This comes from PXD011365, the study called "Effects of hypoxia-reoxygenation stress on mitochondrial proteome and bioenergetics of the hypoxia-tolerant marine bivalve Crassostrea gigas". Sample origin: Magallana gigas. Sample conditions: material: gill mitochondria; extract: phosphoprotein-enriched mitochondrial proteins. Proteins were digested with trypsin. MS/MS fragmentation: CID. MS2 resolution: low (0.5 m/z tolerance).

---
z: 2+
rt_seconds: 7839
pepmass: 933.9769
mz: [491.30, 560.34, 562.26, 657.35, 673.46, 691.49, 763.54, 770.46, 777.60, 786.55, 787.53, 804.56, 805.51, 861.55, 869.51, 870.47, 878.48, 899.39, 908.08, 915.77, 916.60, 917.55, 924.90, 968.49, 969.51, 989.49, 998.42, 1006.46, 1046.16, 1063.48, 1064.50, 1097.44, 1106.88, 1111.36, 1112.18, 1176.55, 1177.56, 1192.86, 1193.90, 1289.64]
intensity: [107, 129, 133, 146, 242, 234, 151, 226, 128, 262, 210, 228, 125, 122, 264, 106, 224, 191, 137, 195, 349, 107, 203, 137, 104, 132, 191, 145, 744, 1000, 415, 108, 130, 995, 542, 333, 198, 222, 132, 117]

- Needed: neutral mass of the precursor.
  1865.939 Da, found by subtracting 1.00728 from the m/z and multiplying the difference by 2.

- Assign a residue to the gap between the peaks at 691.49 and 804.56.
  The spacing of 113.07 matches leucine or isoleucine (L/I), whose residue mass is 113.08.

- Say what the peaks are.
  m/z 491.30: y4
m/z 562.26: y5
m/z 763.54: y7
m/z 878.48: y8
m/z 1006.46: y9
m/z 1063.48: y10
m/z 1176.55: y11
m/z 1289.64: y12
m/z 691.49: b6
m/z 804.56: b7
m/z 861.55: b8
m/z 560.34: b5-H2O
m/z 673.46: b6-H2O
m/z 786.55: b7-H2O
m/z 989.49: y9-NH3 or b9
m/z 924.90: precursor-H2O²⁺
m/z 805.51: b7+i
m/z 1064.50: y10+i
m/z 1177.56: y11+i

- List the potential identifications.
  SLYTLILGQDNSADQTK - 0.99

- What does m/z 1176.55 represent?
  m/z 1176.55 is y11: the last 11 residues (LGQDNSADQTK), charge 1+.